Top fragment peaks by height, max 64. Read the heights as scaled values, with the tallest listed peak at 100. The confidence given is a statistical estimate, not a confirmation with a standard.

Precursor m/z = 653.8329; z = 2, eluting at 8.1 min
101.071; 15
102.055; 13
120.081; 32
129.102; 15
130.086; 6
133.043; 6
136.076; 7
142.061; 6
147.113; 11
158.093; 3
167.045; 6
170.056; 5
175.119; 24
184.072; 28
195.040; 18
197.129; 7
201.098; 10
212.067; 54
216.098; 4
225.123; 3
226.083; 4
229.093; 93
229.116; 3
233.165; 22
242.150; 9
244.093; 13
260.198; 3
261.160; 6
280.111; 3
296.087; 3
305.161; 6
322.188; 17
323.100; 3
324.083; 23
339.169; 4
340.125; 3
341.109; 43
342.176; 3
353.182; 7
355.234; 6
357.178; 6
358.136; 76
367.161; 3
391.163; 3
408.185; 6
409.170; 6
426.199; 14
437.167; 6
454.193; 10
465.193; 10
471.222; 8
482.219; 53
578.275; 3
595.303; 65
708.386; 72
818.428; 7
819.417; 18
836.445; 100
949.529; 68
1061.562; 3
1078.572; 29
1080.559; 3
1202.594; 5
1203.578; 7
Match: NNELQLLC[Carbamidomethyl]FR (99%)
Modified residues: carbamidomethylation on C8
Calculated mass: 1305.6500 Da
Precursor error: +1.0 ppm
Bonds covered: 8 of 9
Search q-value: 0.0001
Organism: Helicobacter pylori
Residues whose order the peaks leave open: none
Identified fragments:
  175.119 y1
  322.188 y2
  482.219 y3
  595.303 y4
  708.386 y5
  836.445 y6
  949.529 y7
  1078.572 y8
  229.093 b2
  358.136 b3
  471.222 b4
  158.093 y1-NH3
  305.161 y2-NH3
  465.193 y3-NH3
  578.275 y4-NH3
  819.417 y6-NH3
  212.067 b2-NH3
  340.125 b3-H2O
  341.109 b3-NH3
  454.193 b4-NH3
  201.098 a2
  216.098 internal NE-CO
  226.083 internal NE-H2O
  242.150 internal LQ
  244.093 internal NE
  339.169 internal NEL-H2O
  355.234 internal LQL
  357.178 internal NEL
  101.071 immonium Q
  102.055 immonium E
  120.081 immonium F
  133.043 immonium C(cam)

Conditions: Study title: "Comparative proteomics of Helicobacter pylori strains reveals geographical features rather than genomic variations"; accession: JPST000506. The sample: organism: Helicobacter pylori. The peptides come from proteins digested with trypsin.